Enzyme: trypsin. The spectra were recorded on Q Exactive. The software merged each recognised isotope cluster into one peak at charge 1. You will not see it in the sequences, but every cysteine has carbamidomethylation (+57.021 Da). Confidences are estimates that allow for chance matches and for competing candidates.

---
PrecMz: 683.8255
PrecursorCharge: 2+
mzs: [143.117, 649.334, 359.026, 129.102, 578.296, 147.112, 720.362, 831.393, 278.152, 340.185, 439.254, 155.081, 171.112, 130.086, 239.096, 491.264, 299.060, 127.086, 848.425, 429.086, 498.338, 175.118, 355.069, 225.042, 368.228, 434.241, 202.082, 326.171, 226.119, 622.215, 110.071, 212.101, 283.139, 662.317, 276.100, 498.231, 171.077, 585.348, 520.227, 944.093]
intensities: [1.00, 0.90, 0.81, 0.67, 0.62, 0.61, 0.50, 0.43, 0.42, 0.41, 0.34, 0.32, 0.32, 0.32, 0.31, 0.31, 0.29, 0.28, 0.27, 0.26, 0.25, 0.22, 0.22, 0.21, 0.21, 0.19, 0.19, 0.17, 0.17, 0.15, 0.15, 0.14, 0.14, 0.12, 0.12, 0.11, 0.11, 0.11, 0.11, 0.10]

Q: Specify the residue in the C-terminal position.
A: K, that is, lysine.

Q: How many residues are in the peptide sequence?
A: 14 residues in total.

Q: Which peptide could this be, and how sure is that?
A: GISNM[+15.9949]QAASGGVMK
Posterior probability: 99%

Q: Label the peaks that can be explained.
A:
ion	m/z
a2	143.117
y7	649.334
y1-H2O	129.102
y6	578.296
y1	147.112
y8	720.362
y9-NH3	831.393
y2	278.152
b2	171.112
y1-NH3	130.086
y5	491.264
y9	848.425
y4	434.241
internal-SN	202.082
internal-M[+15.9949]Q	276.100
y10^2+	498.231

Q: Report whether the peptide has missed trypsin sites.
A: No missed sites.

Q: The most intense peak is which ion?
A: It is a2 at m/z 143.117: the first 2 residues (GI), charge 1+, minus CO.

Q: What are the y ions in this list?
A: y1, y2, y4, y5, y6, y7, y8, y9 and y10.

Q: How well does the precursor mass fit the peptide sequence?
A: The m/z should be 683.8263 in theory, so the error is -1.2 ppm.